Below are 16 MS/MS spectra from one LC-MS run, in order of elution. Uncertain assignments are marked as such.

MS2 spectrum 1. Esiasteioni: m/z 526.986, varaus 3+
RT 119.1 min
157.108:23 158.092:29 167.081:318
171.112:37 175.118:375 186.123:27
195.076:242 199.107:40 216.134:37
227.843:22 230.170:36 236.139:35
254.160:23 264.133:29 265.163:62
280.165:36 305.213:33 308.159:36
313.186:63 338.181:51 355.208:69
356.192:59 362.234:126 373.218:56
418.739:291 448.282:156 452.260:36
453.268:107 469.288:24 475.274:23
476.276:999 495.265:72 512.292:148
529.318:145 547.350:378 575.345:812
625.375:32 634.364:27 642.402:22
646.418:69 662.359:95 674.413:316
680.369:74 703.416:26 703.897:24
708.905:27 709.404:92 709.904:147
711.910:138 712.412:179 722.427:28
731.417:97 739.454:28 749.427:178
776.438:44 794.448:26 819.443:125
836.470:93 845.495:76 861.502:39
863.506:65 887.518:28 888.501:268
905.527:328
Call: (tmtpro)-GNVVPS(-h2o)PLPTRR
ID confidence: strong
Runners-up: none in contention
PTMs: a TMTpro tag on the N-terminus and dehydration on S6
Monoisotopic mass: 1577.9326 Da
Explained intensity: 66%
Annotated peaks:
y1	175.118
y4	529.318
y4++	265.163
y5	642.402
y6	739.454
y8	905.527
y8++	453.268
b1	362.234
b2	476.276
b3	575.345
b4	674.413
y1-H2O	157.108
y1-NH3	158.092
y4-NH3	512.292
y5-NH3	625.375
y6-NH3	722.427
y8-H2O	887.518
y8-NH3	888.501
a2	448.282
a3	547.350
a4	646.418
PS(-h2o) internal	167.081
PT-CO internal	171.112
PT internal	199.107
PS(-h2o)P internal	264.133
S(-h2o)PL internal	280.165
NVV internal	313.186
PTR internal	355.208
tag ion	305.213

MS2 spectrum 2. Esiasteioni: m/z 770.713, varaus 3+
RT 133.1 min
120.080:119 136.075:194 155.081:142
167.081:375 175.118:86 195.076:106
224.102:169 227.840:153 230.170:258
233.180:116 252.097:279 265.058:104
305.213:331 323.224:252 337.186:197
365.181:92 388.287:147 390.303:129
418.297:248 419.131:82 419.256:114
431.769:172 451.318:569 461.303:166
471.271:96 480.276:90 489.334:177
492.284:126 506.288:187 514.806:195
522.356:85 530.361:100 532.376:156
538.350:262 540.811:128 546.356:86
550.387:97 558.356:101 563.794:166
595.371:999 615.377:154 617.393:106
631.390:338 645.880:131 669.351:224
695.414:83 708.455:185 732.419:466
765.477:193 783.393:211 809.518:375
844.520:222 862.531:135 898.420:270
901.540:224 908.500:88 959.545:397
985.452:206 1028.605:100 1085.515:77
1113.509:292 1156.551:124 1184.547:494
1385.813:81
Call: (tmtpro)-NSYNN(deam)SQAPS(ph)PGLGSK(tmtpro)
ID confidence: strong
Runners-up: none in contention
PTMs: a TMTpro tag on the N-terminus, deamidation on N5, phosphorylation on S10 and a TMTpro tag on K16
Monoisotopic mass: 2309.1186 Da
Explained intensity: 49%
Annotated peaks:
y1	451.318
y2	538.350
y3	595.371
y4	708.455
y5	765.477
y6	862.531
y6++	431.769
y8++	563.794
b1	419.256
b2	506.288
b3	669.351
b4	783.393
b5	898.420
b6	985.452
b7	1113.509
b8	1184.547
y6-H2O	844.520
y8-H3PO4	1028.605
y8-H3PO4++	514.806
a7	1085.515
a8	1156.551
PG internal	155.081
PS(ph) internal	265.058
PS(ph)PG internal	419.131
immonium Y	136.075
tag ion	305.213

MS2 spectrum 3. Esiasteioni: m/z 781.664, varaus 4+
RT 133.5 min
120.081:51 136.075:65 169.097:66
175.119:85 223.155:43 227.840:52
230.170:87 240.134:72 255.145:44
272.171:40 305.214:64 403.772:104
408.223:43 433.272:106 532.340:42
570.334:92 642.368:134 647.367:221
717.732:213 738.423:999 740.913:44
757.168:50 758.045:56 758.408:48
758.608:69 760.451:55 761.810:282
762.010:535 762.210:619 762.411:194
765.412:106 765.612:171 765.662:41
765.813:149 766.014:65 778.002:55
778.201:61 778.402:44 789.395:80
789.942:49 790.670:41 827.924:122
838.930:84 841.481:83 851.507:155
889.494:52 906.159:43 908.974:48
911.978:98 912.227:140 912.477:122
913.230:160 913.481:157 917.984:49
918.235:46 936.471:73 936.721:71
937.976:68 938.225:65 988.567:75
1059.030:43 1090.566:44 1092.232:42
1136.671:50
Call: (tmtpro)-K(tmtpro)S(ph)PTM(ox)EQAVQTASAHLPAPAAVGR at M+1
ID confidence: strong
Runners-up: none in contention
PTMs: a TMTpro tag on the N-terminus, a TMTpro tag on K1, phosphorylation on S2 and oxidation on M5
Monoisotopic mass: 3121.6241 Da
Explained intensity: 29%
Annotated peaks:
y1	175.119
y6	570.334
y8	738.423
y9	851.507
y10	988.567
b8++	789.395
b9++	838.930
b15+++	758.045
b2-H3PO4++	403.772
b9-H3PO4++	789.942
b14-H2O++	1059.030
p-CH4SO++++	765.412
APA internal	240.134
PAPAA internal	408.223
tag ion	305.214
p-CH4SO++++ isotope	765.662

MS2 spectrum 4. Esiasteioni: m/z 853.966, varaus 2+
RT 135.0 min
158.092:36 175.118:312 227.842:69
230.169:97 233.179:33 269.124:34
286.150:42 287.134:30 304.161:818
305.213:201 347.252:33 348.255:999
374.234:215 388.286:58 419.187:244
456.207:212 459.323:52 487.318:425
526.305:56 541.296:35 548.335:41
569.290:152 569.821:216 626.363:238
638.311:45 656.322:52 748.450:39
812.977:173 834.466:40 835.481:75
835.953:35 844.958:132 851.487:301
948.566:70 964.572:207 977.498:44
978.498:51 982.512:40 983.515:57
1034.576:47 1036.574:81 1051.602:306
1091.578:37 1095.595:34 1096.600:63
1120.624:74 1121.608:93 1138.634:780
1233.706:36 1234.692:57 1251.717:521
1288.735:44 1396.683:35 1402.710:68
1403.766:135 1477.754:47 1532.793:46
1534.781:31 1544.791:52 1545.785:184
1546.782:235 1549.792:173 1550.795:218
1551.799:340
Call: (tmtpro)-C(triox)LSSLK(tmtpro)DER
ID confidence: strong
Runners-up: none in contention
PTMs: a TMTpro tag on the N-terminus, trioxidation on C1 and a TMTpro tag on K6
Monoisotopic mass: 1705.9166 Da
Explained intensity: 57%
Annotated peaks:
y1	175.118
y2	304.161
y3	419.187
y4	851.487
y5	964.572
y6	1051.602
y6++	526.305
y7	1138.634
y7++	569.821
y8	1251.717
y8++	626.363
b1	456.207
b2	569.290
b3	656.322
b6	1288.735
b7	1403.766
b8	1532.793
y1-NH3	158.092
y2-H2O	286.150
y2-NH3	287.134
y4-NH3	834.466
y6-NH3	1034.576
y7-H2O	1120.624
y7-NH3	1121.608
y8-H2O	1233.706
y8-NH3	1234.692
b3-H2O	638.311
a2	541.296
p-H2O++	844.958
K(tmtpro)D internal	548.335
SLK(tmtpro)D internal	748.450
tag ion	305.213

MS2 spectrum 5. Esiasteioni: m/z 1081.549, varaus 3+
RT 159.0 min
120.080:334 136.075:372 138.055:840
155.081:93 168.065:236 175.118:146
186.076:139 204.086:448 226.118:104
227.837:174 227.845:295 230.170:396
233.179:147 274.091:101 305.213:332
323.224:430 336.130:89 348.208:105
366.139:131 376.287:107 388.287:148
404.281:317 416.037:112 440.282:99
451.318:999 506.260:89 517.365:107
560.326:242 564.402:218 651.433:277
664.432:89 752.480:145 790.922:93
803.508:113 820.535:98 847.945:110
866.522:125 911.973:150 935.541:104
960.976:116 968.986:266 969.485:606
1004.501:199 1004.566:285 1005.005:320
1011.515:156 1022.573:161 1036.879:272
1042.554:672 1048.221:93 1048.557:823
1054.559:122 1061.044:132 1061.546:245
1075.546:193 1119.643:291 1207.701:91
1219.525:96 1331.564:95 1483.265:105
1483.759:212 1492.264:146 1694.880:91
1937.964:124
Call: (tmtpro)-VLFRPSDTAN(deam)SSNQDALS(ph)SNTSLK(tmtpro) at M+1
ID confidence: weak
Runners-up: (tmtpro)-VLFRPSDTANSSNQDALSS(ph)NTSLK(tmtpro) at M+2 (very weak); (tmtpro)-VLFRPSDTANSSN(deam)QDALS(ph)SNTSLK(tmtpro) at M+1 (very weak)
Annotated peaks under the best match:
y1	451.318
y2	564.402
y3	651.433
y4	752.480
y5	866.522
b1	404.281
b2	517.365
b3	664.432
b4	820.535
b7	1119.643
b7++	560.326
b12++	790.922
b13	1694.880
b13++	847.945
b14++	911.973
b15	1937.964
b15++	969.485
b16++	1005.005
b17++	1061.546
y6-H2O	935.541
y7-H3PO4	1022.573
b4-NH3	803.508
a1	376.287
p-H3PO4+++	1048.557
p-NH3+++	1075.546
immonium F	120.080
tag ion	305.213

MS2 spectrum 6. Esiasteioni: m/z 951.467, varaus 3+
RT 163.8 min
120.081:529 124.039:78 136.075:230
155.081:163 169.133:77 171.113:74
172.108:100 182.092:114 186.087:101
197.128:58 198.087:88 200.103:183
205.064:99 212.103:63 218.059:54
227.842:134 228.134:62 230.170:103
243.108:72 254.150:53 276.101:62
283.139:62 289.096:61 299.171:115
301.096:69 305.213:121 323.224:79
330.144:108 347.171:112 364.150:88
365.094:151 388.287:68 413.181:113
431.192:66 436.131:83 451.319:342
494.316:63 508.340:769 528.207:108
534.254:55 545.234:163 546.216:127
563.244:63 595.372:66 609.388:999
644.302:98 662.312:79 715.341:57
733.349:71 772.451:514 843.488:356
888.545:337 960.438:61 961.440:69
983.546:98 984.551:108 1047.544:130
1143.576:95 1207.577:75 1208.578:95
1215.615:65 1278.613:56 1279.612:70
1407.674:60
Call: QAFTDVATGSLGQGLGAAC(cam)GM(ox)AYTGK(tmtpro)
ID confidence: very strong
Runners-up: none in contention
PTMs: carbamidomethylation on C19, oxidation on M21 and a TMTpro tag on K26
Monoisotopic mass: 2851.3805 Da
Explained intensity: 78%
Annotated peaks:
y1	451.319
y2	508.340
y3	609.388
y4	772.451
y5	843.488
y7	1047.544
y8	1207.577
y9	1278.613
b2	200.103
b3	347.171
b5	563.244
b6	662.312
b7	733.349
y7-CH4SO	983.546
y8-CH4SO	1143.576
b2-H2O	182.092
b3-NH3	330.144
b4-NH3	431.192
b5-H2O	545.234
b5-NH3	546.216
b6-H2O	644.302
b7-H2O	715.341
b10-H2O	960.438
a2	172.108
VA internal	171.113
GQ internal	186.087
GM(ox) internal	205.064
C(cam)G internal	218.059
GLG internal	228.134
GQG internal	243.108
GM(ox)A internal	276.101
AC(cam)G internal	289.096
LGQ internal	299.171
FTD internal	364.150
C(cam)GM(ox) internal	365.094
AC(cam)GM(ox) internal	436.131
immonium F	120.081
immonium Y	136.075
tag ion	305.213
b10-H2O isotope	961.440
y7-CH4SO isotope	984.551
y8 isotope	1208.578
y9 isotope	1279.612

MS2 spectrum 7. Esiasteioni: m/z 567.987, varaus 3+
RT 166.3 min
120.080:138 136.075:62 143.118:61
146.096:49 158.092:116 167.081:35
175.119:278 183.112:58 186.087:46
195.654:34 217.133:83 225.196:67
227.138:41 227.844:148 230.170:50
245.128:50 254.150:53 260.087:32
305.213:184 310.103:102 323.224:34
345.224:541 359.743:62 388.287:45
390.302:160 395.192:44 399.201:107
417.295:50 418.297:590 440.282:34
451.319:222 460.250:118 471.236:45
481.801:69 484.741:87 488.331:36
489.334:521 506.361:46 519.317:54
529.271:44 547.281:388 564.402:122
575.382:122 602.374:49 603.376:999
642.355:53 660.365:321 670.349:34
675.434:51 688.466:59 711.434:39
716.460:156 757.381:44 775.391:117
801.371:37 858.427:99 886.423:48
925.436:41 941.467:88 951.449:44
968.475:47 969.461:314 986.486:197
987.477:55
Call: (tmtpro)-IANLQT(-h2o)DLSDGLR
ID confidence: moderate
Runners-up: (tmtpro)-IANLQTD(-h2o)LSDGLR (very weak)
The doubt is over which residue is modified.
Annotated peaks under the best match:
y1	175.119
y3	345.224
y4	460.250
y5	547.281
y6	660.365
y7	775.391
y8	858.427
y9	986.486
b1	418.297
b2	489.334
b3	603.376
b4	716.460
y1-NH3	158.092
y5-H2O	529.271
y6-H2O	642.355
y7-H2O	757.381
y9-H2O	968.475
y9-NH3	969.461
y9-H2O++	484.741
a1	390.302
a3	575.382
a4	688.466
AN internal	186.087
SDG internal	260.087
tag ion	305.213

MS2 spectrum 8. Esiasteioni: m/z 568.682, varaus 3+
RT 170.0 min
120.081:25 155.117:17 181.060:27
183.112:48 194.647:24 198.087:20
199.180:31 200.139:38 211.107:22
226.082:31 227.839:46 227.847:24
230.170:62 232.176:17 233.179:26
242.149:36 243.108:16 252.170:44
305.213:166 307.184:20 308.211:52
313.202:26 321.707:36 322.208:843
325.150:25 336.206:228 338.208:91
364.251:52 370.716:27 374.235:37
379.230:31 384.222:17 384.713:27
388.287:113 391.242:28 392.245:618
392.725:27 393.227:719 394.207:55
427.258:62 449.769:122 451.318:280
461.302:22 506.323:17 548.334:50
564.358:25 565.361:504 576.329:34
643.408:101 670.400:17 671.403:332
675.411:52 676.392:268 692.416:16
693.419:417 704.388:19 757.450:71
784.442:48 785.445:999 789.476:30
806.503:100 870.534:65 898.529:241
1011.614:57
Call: (tmtpro)-SPS(-h2o)LNLLQNK(tmtpro)
ID confidence: weak
Runners-up: none in contention
Annotated peaks:
y1	451.318
y2	565.361
y3	693.419
y4	806.503
b1	392.245
b4	671.403
b5	785.445
b6	898.529
b7	1011.614
y2-NH3	548.334
y3-H2O	675.411
y3-NH3	676.392
y4-NH3	789.476
a1	364.251
a2	461.302
a4	643.408
a5	757.450
a6	870.534
S(-h2o)L-CO internal	155.117
S(-h2o)L internal	183.112
LQ internal	242.149
QN internal	243.108
PS(-h2o)LN internal	394.207
tag ion	305.213

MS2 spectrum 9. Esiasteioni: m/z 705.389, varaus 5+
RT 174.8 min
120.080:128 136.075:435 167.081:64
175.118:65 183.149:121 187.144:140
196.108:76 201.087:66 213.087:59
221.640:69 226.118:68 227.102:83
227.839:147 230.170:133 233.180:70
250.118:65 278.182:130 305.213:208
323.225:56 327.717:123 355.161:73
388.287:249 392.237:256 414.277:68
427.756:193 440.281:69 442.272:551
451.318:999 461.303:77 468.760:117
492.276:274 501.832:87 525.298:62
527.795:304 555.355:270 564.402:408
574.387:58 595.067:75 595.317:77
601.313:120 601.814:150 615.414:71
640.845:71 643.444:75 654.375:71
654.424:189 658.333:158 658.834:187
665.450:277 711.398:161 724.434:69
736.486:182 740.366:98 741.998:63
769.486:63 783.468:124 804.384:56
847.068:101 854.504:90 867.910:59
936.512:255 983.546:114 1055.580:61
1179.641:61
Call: (tmtpro)-HIVEAEAM(ox)NYEGS(ph)PIK(tmtpro)VTLATLK(tmtpro)
ID confidence: moderate
Runners-up: (tmtpro)-HIVEAEAM(ox)NYEGSPIK(tmtpro)VT(ph)LATLK(tmtpro) (very weak)
The doubt is over which residue is modified.
Annotated peaks under the best match:
y1	451.318
y2	564.402
y3	665.450
y4	736.486
b1	442.272
b1++	221.640
b2	555.355
b2++	278.182
b3	654.424
b3++	327.717
b4	783.468
b4++	392.237
b5	854.504
b5++	427.756
b6	983.546
b6++	492.276
b7++	527.795
b8++	601.313
b9++	658.333
b11++	804.384
a1	414.277
EA internal	201.087
PIK(tmtpro) internal	643.444
immonium Y	136.075
tag ion	305.213
b8++ isotope	601.814
b9++ isotope	658.834

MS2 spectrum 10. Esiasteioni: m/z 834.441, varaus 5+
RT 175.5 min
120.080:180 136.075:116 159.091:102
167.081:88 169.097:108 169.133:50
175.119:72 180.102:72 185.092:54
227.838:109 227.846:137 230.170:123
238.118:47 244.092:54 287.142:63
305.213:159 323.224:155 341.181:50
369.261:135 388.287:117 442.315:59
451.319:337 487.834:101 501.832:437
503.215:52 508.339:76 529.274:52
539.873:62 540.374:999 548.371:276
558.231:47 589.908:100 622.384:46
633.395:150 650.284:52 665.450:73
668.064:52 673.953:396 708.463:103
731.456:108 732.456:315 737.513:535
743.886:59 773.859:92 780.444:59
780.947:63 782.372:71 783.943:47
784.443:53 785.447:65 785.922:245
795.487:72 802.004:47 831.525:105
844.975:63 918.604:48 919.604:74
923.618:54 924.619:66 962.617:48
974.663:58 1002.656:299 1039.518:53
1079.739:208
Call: (tmtpro)-K(tmtpro)PPAPPS(ph)PVQSQS(ph)PSTNWS(ph)PAVPVK(tmtpro)K(tmtpro)
ID confidence: weak
Runners-up: (tmtpro)-K(tmtpro)PPAPPS(ph)PVQSQSPS(ph)TNWS(ph)PAVPVK(tmtpro)K(tmtpro) (very weak); (tmtpro)-K(tmtpro)PPAPPS(ph)PVQS(ph)QSPSTNWS(ph)PAVPVK(tmtpro)K(tmtpro) (very weak); (tmtpro)-K(tmtpro)PPAPPS(ph)PVQSQSPST(ph)NWS(ph)PAVPVK(tmtpro)K(tmtpro) (very weak)
The doubt is over which residue is modified.
Annotated peaks under the best match:
y1	451.319
y2++	442.315
y4	1079.739
y4++	540.374
y5++	589.908
y7++	673.953
b1	737.513
b1++	369.261
b4	1002.656
b4++	501.832
b9++	780.444
y8-H3PO4++	708.463
b7-H3PO4++	633.395
b9-H3PO4++	731.456
b10-H3PO4++	795.487
a4	974.663
PS-H2O internal	167.081
PA internal	169.097
PS internal	185.092
PPS(ph)PV internal	558.231
immonium W	159.091
tag ion	305.213
b9++ isotope	780.947

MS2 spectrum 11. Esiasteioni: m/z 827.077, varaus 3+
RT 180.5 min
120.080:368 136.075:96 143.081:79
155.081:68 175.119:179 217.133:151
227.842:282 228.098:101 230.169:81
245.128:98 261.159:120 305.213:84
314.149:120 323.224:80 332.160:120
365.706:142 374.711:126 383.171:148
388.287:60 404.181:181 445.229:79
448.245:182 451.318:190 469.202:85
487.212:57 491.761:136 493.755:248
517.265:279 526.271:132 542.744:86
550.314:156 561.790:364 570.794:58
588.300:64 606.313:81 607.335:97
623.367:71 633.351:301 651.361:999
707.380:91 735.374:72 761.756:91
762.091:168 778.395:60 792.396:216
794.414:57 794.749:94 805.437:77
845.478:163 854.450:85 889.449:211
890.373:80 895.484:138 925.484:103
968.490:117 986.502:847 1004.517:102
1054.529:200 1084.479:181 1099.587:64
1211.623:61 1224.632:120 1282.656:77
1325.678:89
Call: (tmtpro)-SGTTPFSSAAALPPGSYAS(ph)LGR
ID confidence: weak
Runners-up: (tmtpro)-SGTTPFSSAAALPPGS(ph)YASLGR (very weak)
The doubt is over which residue is modified.
Annotated peaks under the best match:
y1	175.119
y8	890.373
y10	1084.479
y10++	542.744
b3	550.314
b4	651.361
b6	895.484
b10	1211.623
b11	1282.656
y7-H3PO4	735.374
y8-H3PO4	792.396
y9-H3PO4	889.449
y9-H3PO4++	445.229
y10-H3PO4	986.502
y10-H3PO4++	493.755
y11-H3PO4	1099.587
b4-H2O	633.351
a4	623.367
p-H3PO4+++	794.414
AA internal	143.081
PG internal	155.081
PF-CO internal	217.133
PF internal	245.128
PFS-H2O internal	314.149
PFS internal	332.160
immonium F	120.080
immonium Y	136.075
tag ion	305.213
p-H3PO4+++ isotope	794.749

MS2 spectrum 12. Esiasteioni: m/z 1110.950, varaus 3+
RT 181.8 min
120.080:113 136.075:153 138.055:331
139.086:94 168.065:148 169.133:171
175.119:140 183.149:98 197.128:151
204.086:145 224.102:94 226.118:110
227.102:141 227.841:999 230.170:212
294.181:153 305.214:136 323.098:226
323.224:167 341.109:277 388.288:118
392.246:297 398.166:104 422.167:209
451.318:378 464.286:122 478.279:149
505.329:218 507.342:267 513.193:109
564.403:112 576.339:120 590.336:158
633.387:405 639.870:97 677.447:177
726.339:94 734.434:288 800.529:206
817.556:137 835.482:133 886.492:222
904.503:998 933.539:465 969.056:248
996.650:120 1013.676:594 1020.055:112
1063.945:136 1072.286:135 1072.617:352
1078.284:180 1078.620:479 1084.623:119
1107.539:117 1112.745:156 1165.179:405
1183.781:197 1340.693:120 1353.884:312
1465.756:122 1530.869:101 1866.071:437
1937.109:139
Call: (tmtpro)-SLQTTS(ph)PPVVAPGNEN(deam)GLAVPVPLRK(tmtpro)
ID confidence: strong
Runners-up: (tmtpro)-SLQTTS(ph)PPVVAPGN(deam)ENGLAVPVPLRK(tmtpro) (very weak)
PTMs: a TMTpro tag on the N-terminus, phosphorylation on S6, deamidation on N16 and a TMTpro tag on K26
Monoisotopic mass: 3329.8245 Da
Explained intensity: 59%
Annotated peaks under the best match:
y1	451.318
y4	817.556
y6	1013.676
y6++	507.342
y7	1112.745
y8	1183.781
y10	1353.884
y10++	677.447
y15	1866.071
y15++	933.539
y16	1937.109
y16++	969.056
y20++	1165.179
b1	392.246
b2	505.329
b3	633.387
b4	734.434
b5	835.482
b11	1465.756
y4-NH3	800.529
y6-NH3	996.650
b6-H3PO4	904.503
p-H3PO4+++	1078.284
PV-CO internal	169.133
PV internal	197.128
APG internal	226.118
PPV internal	294.181
PGNE internal	398.166
PPVVA internal	464.286
PGNEN(deam) internal	513.193
tag ion	305.214
p-H3PO4+++ isotope	1078.620

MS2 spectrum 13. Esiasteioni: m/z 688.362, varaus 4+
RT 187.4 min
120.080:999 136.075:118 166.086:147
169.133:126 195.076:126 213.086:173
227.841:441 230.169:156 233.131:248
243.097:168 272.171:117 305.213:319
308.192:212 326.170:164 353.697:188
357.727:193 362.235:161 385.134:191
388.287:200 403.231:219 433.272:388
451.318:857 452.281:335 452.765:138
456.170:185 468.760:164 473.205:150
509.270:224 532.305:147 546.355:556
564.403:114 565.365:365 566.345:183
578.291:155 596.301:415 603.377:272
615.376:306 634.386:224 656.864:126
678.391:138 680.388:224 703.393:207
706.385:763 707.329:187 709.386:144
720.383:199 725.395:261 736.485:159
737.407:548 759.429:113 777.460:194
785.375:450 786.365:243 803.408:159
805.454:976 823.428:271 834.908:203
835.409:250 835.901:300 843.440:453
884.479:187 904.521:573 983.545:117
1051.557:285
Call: (tmtpro)-GM(ox)SLNLEPDNVGVVVFGNDK(tmtpro) + a sodium ion in place of a proton (+21.982 Da) (site open)
ID confidence: strong
Runners-up: none in contention
Annotated peaks:
y1	451.318
y2	566.345
y3	680.388
y4	737.407
y5	884.479
y6	983.545
y13++	843.440
b1	362.235
b2	509.270
b3	596.301
b4	709.386
b5	823.428
y4-NH3	720.383
b3-CH4SO	532.305
b3-H2O	578.291
b5-CH4SO	759.429
VVFG internal	403.231
immonium F	120.080
tag ion	305.213

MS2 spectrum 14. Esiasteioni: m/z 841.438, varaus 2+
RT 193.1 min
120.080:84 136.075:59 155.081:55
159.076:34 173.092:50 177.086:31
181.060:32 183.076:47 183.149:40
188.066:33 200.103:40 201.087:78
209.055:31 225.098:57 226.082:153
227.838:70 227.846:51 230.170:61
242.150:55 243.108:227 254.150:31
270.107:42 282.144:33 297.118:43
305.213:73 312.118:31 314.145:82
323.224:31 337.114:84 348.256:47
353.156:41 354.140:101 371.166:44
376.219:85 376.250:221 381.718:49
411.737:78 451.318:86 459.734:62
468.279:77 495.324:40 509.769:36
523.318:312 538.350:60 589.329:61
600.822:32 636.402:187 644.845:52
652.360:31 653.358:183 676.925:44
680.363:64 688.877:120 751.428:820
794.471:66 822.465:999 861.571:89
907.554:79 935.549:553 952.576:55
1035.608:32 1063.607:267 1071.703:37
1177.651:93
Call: (tmtpro)-AFLDALQNQAEAS
ID confidence: very strong
Runners-up: none in contention
PTMs: a TMTpro tag on the N-terminus
Monoisotopic mass: 1680.8644 Da
Explained intensity: 66%
Specificity: one end was not made by the enzyme
Annotated peaks:
y2	177.086
b1	376.250
b2	523.318
b3	636.402
b4	751.428
b5	822.465
b6	935.549
b7	1063.607
b8	1177.651
y2-H2O	159.076
a1	348.256
a2	495.324
a5	794.471
a6	907.554
a7	1035.608
AE-CO internal	173.092
AE-H2O internal	183.076
QA internal	200.103
AE internal	201.087
LQ internal	242.150
QN internal	243.108
NQA internal	314.145
QNQ internal	371.166
immonium F	120.080
tag ion	305.213

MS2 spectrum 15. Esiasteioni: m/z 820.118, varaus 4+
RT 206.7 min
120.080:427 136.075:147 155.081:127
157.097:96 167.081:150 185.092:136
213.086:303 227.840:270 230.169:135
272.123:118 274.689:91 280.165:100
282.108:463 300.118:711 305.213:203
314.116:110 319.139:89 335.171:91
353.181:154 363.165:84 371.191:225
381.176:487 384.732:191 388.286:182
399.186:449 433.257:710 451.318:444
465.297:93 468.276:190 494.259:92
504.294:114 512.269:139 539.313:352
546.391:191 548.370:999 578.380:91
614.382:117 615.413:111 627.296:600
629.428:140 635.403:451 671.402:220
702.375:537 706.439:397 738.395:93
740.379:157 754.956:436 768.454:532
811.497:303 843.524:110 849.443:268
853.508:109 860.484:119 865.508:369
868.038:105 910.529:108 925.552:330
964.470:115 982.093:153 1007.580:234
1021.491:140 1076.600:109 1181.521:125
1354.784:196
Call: (tmtpro)-YAYFN(deam)GC(cam)S(ph)SPTAPLS(ph)PM(ox)SPPGYK(tmtpro)
ID confidence: strong
Runners-up: none in contention
PTMs: a TMTpro tag on the N-terminus, deamidation on N5, carbamidomethylation on C7, phosphorylation on S8, phosphorylation on S15, oxidation on M17 and a TMTpro tag on K23
Monoisotopic mass: 3276.4447 Da
Explained intensity: 33%
Annotated peaks:
y1	451.318
y2	614.382
y3	671.402
y4	768.454
y4++	384.732
y5	865.508
y5++	433.257
b1	468.276
b2	539.313
b3	702.375
b4	849.443
b5	964.470
b6	1021.491
b7	1181.521
y11-H3PO4++	738.395
immonium F	120.080
immonium Y	136.075
tag ion	305.213

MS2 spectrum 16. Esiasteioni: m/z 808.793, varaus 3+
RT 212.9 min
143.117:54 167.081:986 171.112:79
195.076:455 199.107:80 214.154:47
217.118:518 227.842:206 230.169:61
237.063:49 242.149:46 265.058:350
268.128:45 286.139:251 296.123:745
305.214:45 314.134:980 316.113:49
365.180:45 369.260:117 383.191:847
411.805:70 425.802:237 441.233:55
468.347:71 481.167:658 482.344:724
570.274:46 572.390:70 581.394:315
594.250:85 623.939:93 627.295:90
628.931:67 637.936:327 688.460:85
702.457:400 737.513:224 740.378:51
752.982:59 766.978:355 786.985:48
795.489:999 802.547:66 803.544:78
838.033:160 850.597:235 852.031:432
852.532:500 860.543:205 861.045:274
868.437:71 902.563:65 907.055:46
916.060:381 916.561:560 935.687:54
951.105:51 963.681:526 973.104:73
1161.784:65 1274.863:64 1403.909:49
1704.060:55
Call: (tmtpro)-K(tmtpro)IIPTLEEGLQLPS(ph)PT
ID confidence: very strong
Runners-up: none in contention
PTMs: a TMTpro tag on the N-terminus, a TMTpro tag on K1 and phosphorylation on S14
Monoisotopic mass: 2423.3574 Da
Explained intensity: 66%
Specificity: one end was not made by the enzyme
Annotated peaks:
y2	217.118
y4	481.167
y5	594.250
b1	737.513
b1++	369.260
b2	850.597
b2++	425.802
b3	963.681
b3++	482.344
b5	1161.784
b5++	581.394
b6	1274.863
b6++	637.936
b7	1403.909
b7++	702.457
b8++	766.978
b9++	795.489
b10++	852.031
b11++	916.060
y2-H2O	199.107
y3-H3PO4	286.139
y4-H3PO4	383.191
b5-H2O++	572.390
b6-H2O++	628.931
b11-H2O++	907.055
a3	935.687
GL-CO internal	143.117
GL internal	171.112
LQ-CO internal	214.154
PS(ph)-CO internal	237.063
LQ internal	242.149
PS(ph) internal	265.058
EEG internal	316.113
PTLE internal	441.233
PTLEE internal	570.274
PTLEEG internal	627.295
tag ion	305.214
b10++ isotope	852.532
b11++ isotope	916.561

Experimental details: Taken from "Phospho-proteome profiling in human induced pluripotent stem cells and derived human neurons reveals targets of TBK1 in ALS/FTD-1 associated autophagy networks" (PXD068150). Source organism: Homo sapiens. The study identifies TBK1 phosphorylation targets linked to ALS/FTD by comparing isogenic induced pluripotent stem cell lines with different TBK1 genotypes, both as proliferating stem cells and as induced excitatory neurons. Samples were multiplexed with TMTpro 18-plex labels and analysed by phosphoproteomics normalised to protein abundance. Sample conditions: method: TMTpro 18-plex, Orbitrap HCD MS2. The digesting enzyme was trypsin. Fragmented by HCD.